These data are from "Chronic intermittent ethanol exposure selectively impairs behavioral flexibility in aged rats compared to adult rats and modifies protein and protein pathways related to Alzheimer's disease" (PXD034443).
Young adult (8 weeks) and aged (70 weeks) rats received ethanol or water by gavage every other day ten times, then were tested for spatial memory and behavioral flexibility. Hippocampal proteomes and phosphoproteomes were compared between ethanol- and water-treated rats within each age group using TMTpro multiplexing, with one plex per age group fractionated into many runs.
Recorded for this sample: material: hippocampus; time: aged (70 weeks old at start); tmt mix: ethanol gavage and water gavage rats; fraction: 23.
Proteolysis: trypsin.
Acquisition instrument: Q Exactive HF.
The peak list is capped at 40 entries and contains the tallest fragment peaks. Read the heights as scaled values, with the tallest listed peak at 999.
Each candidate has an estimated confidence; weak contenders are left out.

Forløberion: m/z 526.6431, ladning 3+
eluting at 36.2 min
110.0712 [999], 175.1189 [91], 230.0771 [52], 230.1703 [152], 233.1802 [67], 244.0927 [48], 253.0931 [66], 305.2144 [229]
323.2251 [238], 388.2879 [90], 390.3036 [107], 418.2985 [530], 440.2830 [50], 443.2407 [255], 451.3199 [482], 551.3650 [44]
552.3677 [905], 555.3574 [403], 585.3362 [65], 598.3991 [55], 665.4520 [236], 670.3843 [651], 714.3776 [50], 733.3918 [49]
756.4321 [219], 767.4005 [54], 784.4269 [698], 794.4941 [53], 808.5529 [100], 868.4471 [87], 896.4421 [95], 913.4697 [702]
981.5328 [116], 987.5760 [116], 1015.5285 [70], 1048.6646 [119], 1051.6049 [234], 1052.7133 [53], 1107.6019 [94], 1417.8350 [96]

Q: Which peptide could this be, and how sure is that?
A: (tmtpro)-LHDNEITK(tmtpro) [0.99]

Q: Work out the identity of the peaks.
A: imm H at 110.07, internal DN at 230.08, internal NE at 244.09, internal HD at 253.09, cleaved tag at 305.21, a1 at 390.30, b1 at 418.30, y1 at 451.32, y2 at 552.37, b2 at 555.36, y3 at 665.45, b3 at 670.38, a4 at 756.43, b4-NH3 at 767.40, b4 at 784.43, y4 at 794.49, b5-NH3 at 896.44, b5 at 913.47

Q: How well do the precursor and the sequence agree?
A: Using the theoretical m/z of 526.6429, one obtains an error of +0.3 ppm.